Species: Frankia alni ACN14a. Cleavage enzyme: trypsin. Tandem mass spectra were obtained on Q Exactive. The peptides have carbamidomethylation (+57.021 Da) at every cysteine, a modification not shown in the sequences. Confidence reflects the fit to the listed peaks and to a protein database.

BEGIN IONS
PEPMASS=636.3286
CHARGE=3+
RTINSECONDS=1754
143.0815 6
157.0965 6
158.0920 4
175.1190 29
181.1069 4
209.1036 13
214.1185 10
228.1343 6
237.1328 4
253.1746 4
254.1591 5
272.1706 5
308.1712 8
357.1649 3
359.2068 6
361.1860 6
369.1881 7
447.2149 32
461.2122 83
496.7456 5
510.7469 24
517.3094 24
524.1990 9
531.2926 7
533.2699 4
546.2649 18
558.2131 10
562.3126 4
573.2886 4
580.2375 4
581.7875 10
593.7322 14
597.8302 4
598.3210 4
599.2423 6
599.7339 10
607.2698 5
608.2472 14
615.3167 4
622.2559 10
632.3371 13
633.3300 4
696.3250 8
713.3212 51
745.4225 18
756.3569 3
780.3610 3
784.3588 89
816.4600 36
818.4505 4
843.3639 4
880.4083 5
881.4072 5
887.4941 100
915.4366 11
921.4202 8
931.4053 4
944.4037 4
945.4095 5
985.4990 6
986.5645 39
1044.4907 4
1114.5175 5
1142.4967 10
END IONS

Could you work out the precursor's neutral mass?
Evaluating 3 × (m/z − 1.00728) gives 1905.964 Da.

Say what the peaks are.
* 175.1190 = y1
* 517.3094 = y4
* 632.3371 = y5
* 745.4225 = y6
* 816.4600 = y7
* 887.4941 = y8
* 986.5645 = y9
* 562.3126 = y10^2+
* 597.8302 = y11^2+
* 254.1591 = b2
* 369.1881 = b3
* 713.3212 = b7
* 357.1649 = b7^2+
* 784.3588 = b8
* 921.4202 = b9
* 461.2122 = b9^2+
* 510.7469 = b10^2+
* 546.2649 = b11^2+
* 581.7875 = b12^2+
* 158.0920 = y1-NH3
* 237.1328 = b2-NH3
* 143.0815 = internal-AA
* 181.1069 = internal-AH-CO
* 209.1036 = internal-AH
* 308.1712 = internal-AHV

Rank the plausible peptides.
RPDSAADAHVAAIDTQLR
Conf.: 99%

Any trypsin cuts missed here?
The peptide contains none.

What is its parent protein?
Protein kinase domain-containing protein (FRAAL0245, Q0RU22), residues 257 to 274.

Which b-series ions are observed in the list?
b2, b3, b7, b8, b9, b10, b11 and b12.

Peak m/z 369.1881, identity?
m/z 369.1881 is assigned as b3, that is, the first 3 residues (RPD), charge 1+.